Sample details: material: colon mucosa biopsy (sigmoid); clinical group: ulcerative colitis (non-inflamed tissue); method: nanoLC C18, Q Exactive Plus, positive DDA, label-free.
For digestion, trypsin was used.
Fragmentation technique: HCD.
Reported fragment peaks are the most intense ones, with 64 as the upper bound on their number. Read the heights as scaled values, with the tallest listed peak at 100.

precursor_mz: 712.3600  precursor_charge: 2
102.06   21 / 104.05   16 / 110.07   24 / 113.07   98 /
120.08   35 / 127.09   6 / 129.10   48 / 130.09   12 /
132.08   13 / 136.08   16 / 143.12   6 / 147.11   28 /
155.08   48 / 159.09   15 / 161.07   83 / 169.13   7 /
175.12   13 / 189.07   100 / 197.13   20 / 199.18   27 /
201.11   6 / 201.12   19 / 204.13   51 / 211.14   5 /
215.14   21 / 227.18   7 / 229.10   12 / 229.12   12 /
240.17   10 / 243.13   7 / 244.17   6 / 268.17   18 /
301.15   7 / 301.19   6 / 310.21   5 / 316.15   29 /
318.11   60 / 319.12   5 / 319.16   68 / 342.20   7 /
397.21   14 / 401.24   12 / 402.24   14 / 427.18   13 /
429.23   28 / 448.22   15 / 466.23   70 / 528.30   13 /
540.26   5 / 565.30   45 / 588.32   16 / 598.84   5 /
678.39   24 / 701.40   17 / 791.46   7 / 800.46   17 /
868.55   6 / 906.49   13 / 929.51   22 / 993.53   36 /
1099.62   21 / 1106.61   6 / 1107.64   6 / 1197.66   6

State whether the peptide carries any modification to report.
Yes. Modification(s): deamidation on N11.

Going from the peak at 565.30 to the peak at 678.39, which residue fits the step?
Spacing 113.09 -> leucine or isoleucine (L/I), residue mass 113.08.

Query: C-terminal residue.
Lysine [K].

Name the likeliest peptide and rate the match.
GMELSDLIVFN[Deamidated]GK (confidence 99%)

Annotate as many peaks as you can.
102.06 = immonium E | 104.05 = immonium M | 120.08 = immonium F | 129.10 = y1-H2O | 130.09 = y1-NH3 | 147.11 = y1 | 161.07 = a2 | 189.07 = b2 | 199.18 = internal LI-CO | 201.12 = internal LS | 204.13 = y2 | 215.14 = internal EL-CO | 227.18 = internal LI | 229.12 = internal DL | 243.13 = internal EL | 301.15 = y3-H2O | 316.15 = internal LSD | 318.11 = b3 | 319.16 = y3 | 342.20 = internal DLI | 429.23 = internal LSDL | 448.22 = y4-H2O | 466.23 = y4 | 565.30 = y5 | 678.39 = y6 | 791.46 = y7 | 906.49 = y8 | 993.53 = y9 | 1106.61 = y10

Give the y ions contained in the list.
y1, y2, y3, y4, y5, y6, y7, y8, y9 and y10.

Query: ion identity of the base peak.
The peak at m/z 189.07 is b2: the first 2 residues (GM), charge 1+.

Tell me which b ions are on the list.
b2 and b3.